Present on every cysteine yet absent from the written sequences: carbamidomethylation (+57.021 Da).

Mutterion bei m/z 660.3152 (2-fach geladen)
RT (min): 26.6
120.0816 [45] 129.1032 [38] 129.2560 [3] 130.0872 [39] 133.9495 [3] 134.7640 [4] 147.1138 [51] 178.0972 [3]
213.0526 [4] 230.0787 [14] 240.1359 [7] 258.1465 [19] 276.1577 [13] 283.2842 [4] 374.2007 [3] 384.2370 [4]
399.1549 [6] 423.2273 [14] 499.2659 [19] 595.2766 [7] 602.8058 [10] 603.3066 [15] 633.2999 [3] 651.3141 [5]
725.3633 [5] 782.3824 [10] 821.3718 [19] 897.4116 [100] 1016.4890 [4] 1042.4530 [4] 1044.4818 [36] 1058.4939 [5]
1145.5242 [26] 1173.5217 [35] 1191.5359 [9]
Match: DNLRPEGDFEK [firm, 99%]
PTMs: none
Chemical formula: C56H86N16O21
Mass error: +0.4 ppm
Matched intensity: 92%
Bond coverage: 8 of 10
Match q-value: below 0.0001
Taxon: Trichoplusia ni
Measured neutral mass: 1318.616 Da
Residues whose order the peaks leave open: L3-R4, P5-E6
Peak labels: y1 (147.1138), y2 (276.1577), y3 (423.2273), y5 (595.2766), y7 (821.3718), y10^2+ (602.8058), b2 (230.0787), b4 (499.2659), b6 (725.3633), b7 (782.3824), b8 (897.4116), b9 (1044.4818), b10 (1173.5217), y1-18 (129.1032), y1-17 (130.0872), y2-18 (258.1465), b2-17 (213.0526), a9 (1016.4890), a10 (1145.5242), precursor-18^2+ (651.3141), int(NLR) (384.2370), int(PEGD) (399.1549), imm. F (120.0816), y10^2+ isotope (603.3066)

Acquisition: This one is from Trichoplusia ni. Proteins were subjected to digestion with trypsin. Spectra were acquired by HCD fragmentation; the instrument was Orbitrap Exploris 480.